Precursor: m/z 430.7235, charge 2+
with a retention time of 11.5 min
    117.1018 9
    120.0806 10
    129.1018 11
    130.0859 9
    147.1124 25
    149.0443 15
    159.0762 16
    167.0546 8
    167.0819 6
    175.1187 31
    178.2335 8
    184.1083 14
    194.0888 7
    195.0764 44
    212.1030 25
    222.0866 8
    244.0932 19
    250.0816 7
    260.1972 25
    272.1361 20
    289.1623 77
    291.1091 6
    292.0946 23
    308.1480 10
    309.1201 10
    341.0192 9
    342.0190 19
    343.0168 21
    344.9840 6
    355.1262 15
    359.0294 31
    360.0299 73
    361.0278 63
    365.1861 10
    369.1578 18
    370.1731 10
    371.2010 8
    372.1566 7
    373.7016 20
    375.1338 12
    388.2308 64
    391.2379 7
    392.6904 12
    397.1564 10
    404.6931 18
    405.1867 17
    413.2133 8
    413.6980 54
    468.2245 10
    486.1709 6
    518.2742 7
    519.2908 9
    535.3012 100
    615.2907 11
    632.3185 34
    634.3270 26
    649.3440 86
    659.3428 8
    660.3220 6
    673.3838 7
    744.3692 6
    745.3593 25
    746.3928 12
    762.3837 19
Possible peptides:
  NPNFVNR - 0.99
Monoisotopic mass: 859.4300 Da; Mass error: +2.8 ppm; Explained intensity: 43%; Bond coverage: 6 of 6; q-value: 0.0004; Precursor neutral mass: 859.432 Da
Ions assigned: 120.0806 F immonium | 175.1187 y1 | 184.1083 a2 | 195.0764 b2-17 | 212.1030 b2 | 272.1361 y2-17 | 289.1623 y2 | 309.1201 b3-17 | 365.1861 y6-17^2 | 371.2010 y3-17 | 373.7016 y6^2 | 388.2308 y3 | 518.2742 y4-17 | 535.3012 y4 | 632.3185 y5-17 | 649.3440 y5 | 746.3928 y6

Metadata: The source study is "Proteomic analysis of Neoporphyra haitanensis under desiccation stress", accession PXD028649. Taxon: Pyropia haitanensis. Conditions of this sample: material: thalli; treatment: hydrated (control). enzyme=trypsin. Acquisition: HCD on Orbitrap Fusion Lumos.